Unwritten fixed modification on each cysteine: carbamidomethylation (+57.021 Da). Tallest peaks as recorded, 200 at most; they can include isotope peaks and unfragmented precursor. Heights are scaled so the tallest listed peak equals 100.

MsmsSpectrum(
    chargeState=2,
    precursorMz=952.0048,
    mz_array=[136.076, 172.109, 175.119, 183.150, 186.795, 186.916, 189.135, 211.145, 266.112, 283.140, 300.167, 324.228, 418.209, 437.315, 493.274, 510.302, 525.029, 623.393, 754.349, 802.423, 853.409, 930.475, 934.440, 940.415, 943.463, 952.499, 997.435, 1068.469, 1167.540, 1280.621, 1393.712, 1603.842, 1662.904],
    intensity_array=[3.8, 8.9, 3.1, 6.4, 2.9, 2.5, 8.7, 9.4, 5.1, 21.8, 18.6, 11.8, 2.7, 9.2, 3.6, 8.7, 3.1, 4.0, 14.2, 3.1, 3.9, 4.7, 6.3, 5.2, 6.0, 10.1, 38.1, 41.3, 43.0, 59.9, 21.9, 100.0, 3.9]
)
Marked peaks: 175.119 = y1+, 754.349 = y7+, 940.415 = y9+, 997.435 = y10+, 1068.469 = y11+, 1167.540 = y12+, 1280.621 = y13+, 1393.712 = y14+, 1603.842 = y16+, 802.423 = y16++, 300.167 = b2+, 510.302 = b4+, 623.393 = b5+, 283.140 = b2-NH3+, 493.274 = b4-NH3+, 183.150 = internal-PL-CO, 211.145 = internal-PL, 324.228 = internal-PLI, 437.315 = internal-PLII, 136.076 = immonium Y
Putative IDs:
#1 K(carb)QPLIIVAGADYGQGSSR [0.85]
#2 (carb)-KQPLIIVAGADYGQGSSR [0.05]
Formula: C82H135N25O27 | Intensity explained: 86% | Bond coverage: 9 of 17 | Precursor neutral mass: 1901.995 Da | Order not shown by the fragments: K1-Q2, P3-L4, A10-D11, Y12-S17

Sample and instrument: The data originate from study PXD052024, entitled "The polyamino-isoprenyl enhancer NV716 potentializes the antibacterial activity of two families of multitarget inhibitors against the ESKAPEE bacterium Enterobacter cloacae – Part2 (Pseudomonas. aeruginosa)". The sample was taken from Pseudomonas aeruginosa BWHPSA046. Experimental condition: strain: PAO1; material: total cell lysate; extract: streptavidin enrichment of desthiobiotin-clicked proteins. Enzyme: trypsin. For these measurements the instrument was Q Exactive Plus. These are deconvoluted peaks, so an ion of higher charge, the precursor included, can appear at its 1+ m/z.